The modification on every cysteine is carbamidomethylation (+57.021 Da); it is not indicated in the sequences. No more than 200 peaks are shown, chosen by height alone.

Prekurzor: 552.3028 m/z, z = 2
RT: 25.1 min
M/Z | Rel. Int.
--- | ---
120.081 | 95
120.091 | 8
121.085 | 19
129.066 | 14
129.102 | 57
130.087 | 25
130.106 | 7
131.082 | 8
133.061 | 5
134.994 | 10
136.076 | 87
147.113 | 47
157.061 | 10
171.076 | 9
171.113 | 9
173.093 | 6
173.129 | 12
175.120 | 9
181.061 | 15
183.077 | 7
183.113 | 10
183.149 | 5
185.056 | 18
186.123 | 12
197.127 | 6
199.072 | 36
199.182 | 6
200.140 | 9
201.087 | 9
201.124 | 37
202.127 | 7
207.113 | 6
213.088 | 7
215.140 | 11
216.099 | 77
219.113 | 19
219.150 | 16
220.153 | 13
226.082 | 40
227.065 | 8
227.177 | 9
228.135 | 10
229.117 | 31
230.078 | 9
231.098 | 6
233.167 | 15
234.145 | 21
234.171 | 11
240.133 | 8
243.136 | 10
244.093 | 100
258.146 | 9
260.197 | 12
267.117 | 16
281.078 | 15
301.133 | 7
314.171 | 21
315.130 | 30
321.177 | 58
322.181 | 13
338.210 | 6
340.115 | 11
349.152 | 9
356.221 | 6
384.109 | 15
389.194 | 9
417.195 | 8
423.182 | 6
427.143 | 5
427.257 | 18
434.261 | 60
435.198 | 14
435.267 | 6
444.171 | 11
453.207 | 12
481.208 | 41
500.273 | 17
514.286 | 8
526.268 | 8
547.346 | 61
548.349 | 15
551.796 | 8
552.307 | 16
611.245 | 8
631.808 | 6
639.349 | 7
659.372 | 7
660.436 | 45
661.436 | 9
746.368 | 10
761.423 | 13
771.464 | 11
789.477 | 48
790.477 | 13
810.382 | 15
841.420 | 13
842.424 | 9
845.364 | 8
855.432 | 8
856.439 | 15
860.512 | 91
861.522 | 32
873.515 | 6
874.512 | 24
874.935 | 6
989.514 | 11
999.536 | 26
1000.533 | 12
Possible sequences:
- NEAEIILSSK (0.99)
Elemental formula: C47H82N12O18; Matched intensity: 46%; Measured neutral mass: 1102.591 Da
Labelled peaks: 147.113 (y(1)), 234.145 (y(2)), 321.177 (y(3)), 434.261 (y(4)), 547.346 (y(5)), 660.436 (y(6)), 789.477 (y(7)), 860.512 (y(8)), 244.093 (b(2)), 315.130 (b(3)), 444.171 (b(4)), 129.102 (y(1)-H2O), 130.087 (y(1)-NH3), 771.464 (y(7)-H2O), 226.082 (b(2)-H2O), 227.065 (b(2)-NH3), 427.143 (b(4)-NH3), 216.099 (a(2)), 314.171 (AEI internal), 338.210 (EII-H2O internal), 356.221 (EII internal), 427.257 (AEII internal), 130.106 (y(1)-H2O iso1), 322.181 (y(3) iso1), 435.267 (y(4) iso1), 548.349 (y(5) iso1), 661.436 (y(6) iso1), 790.477 (y(7) iso1), 861.522 (y(8) iso1)

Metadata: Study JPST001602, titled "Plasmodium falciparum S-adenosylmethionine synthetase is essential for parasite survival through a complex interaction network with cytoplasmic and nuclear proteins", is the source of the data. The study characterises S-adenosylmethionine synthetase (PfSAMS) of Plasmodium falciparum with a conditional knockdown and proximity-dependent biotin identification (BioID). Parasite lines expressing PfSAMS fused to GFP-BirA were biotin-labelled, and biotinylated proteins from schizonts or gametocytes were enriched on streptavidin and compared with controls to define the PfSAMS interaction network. Experimental condition: organism: Plasmodium falciparum; strain: NF54; extract: streptavidin pull-down of biotinylated proteins; method: nanoLC-MS/MS Orbitrap Exploris 480 DDA positive mode. Enzymatic digestion was performed using trypsin. Method used for fragmentation: HCD.